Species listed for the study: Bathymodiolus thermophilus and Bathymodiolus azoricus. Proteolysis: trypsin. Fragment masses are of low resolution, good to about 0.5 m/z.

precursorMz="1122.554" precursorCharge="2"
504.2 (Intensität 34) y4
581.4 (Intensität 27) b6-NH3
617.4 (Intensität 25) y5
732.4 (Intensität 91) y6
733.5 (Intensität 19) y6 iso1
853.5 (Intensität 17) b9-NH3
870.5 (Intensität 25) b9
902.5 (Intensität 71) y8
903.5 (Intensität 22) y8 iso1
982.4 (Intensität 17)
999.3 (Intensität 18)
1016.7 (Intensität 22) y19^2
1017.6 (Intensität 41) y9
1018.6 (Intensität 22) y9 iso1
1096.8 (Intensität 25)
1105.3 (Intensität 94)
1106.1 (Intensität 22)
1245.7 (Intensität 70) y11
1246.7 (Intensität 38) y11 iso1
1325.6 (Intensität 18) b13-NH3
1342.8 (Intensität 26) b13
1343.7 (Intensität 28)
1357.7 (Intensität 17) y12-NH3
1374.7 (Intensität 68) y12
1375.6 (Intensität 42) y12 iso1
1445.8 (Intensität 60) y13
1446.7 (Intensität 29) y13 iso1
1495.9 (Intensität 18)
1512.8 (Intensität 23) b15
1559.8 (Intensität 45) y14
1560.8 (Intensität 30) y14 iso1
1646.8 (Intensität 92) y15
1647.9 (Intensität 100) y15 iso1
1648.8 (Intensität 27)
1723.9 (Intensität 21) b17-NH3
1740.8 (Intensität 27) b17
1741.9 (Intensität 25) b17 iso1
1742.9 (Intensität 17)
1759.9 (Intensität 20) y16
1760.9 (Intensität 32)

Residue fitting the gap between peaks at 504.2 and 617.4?
A difference of 113.2 is observed; it matches leucine or isoleucine (L/I), residue mass 113.1.

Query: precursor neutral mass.
By the relation M = (m/z − 1.00728) × 2, M is 2243.093 Da.

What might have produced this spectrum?
1. VLNSAISNAENNDGLDIDELK: 99%

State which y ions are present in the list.
y4, y5, y6, y8, y9, y11, y12, y13, y14, y15, y16 and y19.

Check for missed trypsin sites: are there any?
No site was missed.

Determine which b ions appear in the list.
b9, b13, b15 and b17.